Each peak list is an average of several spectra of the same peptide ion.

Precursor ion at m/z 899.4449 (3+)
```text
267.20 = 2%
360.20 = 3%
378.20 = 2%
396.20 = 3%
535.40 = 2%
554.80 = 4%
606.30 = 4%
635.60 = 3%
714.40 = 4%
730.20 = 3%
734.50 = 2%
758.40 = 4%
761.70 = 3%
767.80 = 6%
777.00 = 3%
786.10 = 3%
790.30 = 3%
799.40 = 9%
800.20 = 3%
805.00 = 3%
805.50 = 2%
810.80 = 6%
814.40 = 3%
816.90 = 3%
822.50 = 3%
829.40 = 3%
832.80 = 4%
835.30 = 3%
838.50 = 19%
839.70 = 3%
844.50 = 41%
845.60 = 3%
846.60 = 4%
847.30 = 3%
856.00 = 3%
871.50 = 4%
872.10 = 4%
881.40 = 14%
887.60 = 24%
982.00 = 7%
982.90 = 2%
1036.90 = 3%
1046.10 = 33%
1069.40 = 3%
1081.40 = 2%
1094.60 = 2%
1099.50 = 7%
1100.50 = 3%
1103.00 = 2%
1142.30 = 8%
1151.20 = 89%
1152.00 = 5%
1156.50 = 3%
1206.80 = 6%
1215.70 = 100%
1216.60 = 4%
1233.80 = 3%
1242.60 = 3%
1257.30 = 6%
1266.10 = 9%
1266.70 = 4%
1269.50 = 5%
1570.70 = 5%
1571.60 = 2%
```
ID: VIYVATHDSIGLGEDGPTHQPIETF [99%]
Mods: none; Monoisotopic mass: 2695.3130 Da; From protein: Probable transketolase (SPBC2G5.05, Q9URM2); Residues: 466-490; Taxon: Schizosaccharomyces pombe
What each peak is:
y2 +TF	267.20
y3 +E	396.20
y5 +PI	606.30
y9	1069.40
y13^2	714.40
y15^2 +GL	799.40
y16^2 +I	856.00
y23^2	1242.60
b10	1099.50
b11 +G	1156.50
b12 +L	1269.50
b15 +GED	1570.70
b16^2 +G	814.40
b19^2 +PTH	982.00
b20^2 +Q	1046.10
b21^2 +P	1094.60
b22^2 +I	1151.20
b23^2 +E	1215.70
b24^2 +T	1266.10
b24^3	844.50
y3-H2O	378.20
b8-H2O	881.40
b24-H2O^3	838.50
b10 iso1	1100.50
b15 iso1	1571.60

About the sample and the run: The biological source of the sample is Schizosaccharomyces pombe. Note that fragmentation was by CID. Expect fragment mass errors of up to 0.5 m/z.